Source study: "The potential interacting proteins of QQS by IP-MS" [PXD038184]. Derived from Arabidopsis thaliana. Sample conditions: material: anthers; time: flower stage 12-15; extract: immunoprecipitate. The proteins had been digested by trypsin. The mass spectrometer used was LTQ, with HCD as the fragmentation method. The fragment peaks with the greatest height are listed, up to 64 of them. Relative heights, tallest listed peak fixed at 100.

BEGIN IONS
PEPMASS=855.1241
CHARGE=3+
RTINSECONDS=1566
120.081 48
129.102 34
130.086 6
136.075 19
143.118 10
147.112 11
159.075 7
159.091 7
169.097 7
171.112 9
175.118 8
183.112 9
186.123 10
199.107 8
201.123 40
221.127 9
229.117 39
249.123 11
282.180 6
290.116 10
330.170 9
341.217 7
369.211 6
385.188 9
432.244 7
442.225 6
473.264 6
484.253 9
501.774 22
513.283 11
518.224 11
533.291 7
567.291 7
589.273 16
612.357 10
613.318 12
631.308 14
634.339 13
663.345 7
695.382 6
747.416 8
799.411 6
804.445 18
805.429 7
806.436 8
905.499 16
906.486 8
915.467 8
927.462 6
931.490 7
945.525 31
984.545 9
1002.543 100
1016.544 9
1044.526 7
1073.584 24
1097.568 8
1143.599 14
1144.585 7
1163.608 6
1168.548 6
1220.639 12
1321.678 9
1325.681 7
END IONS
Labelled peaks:
147.11	y1 +K
432.24	y3 +E[Carbamidomethyl]V
533.29	y4 +T
634.34	y5 +T
747.42	y6 +L
804.45	y7 +G
905.50	y8 +T
1002.54	y9 +P
501.77	y9^2
1073.58	y10 +A
1220.64	y11 +F
1321.68	y12 +T
229.12	b2 +VE
330.17	b3 +T
518.22	b5 +GM
631.31	b6 +I
1044.53	b10
1143.60	b11 +V
129.10	y1-H2O
130.09	y1-NH3
984.55	y9-H2O
613.32	b12-NH3^2
1325.68	b13-H2O
663.35	b13-H2O^2
201.12	a2
143.12	int. GL-CO
159.08	int. TG
169.10	int. AP
171.11	int. GL
199.11	int. PT
221.13	int. TF-CO
249.12	int. TF
290.12	int. TGM
369.21	int. PTGL
385.19	int. PGMV
120.08	imm F
Proposed peptide: VETGMIKPGMVVTFAPTGLTTE[Carbamidomethyl]VK [75%]